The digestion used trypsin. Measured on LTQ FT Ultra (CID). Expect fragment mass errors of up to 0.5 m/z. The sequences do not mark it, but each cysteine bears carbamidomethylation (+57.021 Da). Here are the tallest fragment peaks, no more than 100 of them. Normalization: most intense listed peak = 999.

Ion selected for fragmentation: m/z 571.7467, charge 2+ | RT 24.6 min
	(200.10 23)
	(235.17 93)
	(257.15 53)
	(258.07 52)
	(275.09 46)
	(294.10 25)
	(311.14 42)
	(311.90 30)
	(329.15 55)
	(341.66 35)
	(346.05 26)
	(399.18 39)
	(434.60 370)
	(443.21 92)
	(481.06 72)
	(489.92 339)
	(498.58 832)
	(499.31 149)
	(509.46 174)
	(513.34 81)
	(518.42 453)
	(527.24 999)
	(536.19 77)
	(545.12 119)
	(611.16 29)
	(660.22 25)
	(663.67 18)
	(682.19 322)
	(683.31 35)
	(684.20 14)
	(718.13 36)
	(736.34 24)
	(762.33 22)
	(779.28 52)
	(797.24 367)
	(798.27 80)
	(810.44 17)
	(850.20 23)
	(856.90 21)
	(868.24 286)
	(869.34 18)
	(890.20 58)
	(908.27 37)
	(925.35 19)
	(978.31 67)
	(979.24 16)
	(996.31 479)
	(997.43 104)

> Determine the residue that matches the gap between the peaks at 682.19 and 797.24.
Gap: 115.05 | Match: aspartate (D) | Residue mass: 115.03

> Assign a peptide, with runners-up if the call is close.
HPGDFGADAQGA
Estimated probability: 0.99
Competing matches: none found

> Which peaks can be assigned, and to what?
275.09 y3 | 346.05 y4 | 736.34 y8 | 908.27 y10 | 235.17 b2 | 611.16 b6 | 682.19 b7 | 797.24 b8 | 868.24 b9 | 434.60 b9++ | 996.31 b10 | 498.58 b10++ | 527.24 b11++ | 329.15 y4-NH3 | 443.21 y5-H2O | 718.13 y8-H2O | 890.20 y10-H2O | 536.19 b5-H2O | 779.28 b8-H2O | 850.20 b9-H2O | 978.31 b10-H2O | 683.31 b7 13C | 798.27 b8 13C | 869.34 b9 13C | 997.43 b10 13C

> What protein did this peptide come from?
Myoglobin (MB, P02144), residues 120 to 131 (other genes whose proteins hold it: 1).

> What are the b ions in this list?
b2, b6, b7, b8, b9, b10 and b11.

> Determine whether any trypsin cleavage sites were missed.
Count: 0.